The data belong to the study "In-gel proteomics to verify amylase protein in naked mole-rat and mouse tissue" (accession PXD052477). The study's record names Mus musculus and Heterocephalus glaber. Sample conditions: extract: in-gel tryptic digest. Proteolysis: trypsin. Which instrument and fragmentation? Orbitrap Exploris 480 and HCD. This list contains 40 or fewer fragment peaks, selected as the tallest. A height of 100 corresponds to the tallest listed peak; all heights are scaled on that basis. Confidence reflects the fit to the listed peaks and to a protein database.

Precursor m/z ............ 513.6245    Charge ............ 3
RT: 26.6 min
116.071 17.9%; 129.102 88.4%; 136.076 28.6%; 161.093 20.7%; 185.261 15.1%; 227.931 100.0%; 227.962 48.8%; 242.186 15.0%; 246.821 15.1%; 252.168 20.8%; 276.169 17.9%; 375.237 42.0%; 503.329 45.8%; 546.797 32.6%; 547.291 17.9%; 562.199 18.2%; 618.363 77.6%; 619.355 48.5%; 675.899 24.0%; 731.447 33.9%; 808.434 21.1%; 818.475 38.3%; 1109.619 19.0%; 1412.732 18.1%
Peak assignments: imm(Y) (136.076) | a2 (161.093) | y4++ (252.168) | y2 (276.169) | y3 (375.237) | y4 (503.329) | y9-NH3++ (546.797) | y5 (618.363) | y10++ (619.355) | y11++ (675.899) | y6 (731.447) | b7 (808.434) | y7 (818.475) | y9 (1109.619)
Candidates:
  STLKQYSLDKVTR (confidence 99%)
Modified residues: none | Mass error: +3.4 ppm | Intensity explained: 57% | Bonds covered: 9 of 12 | Species: Heterocephalus glaber | Order not fixed by the main ion series: S1-T2, Q5-Y6, T12-R13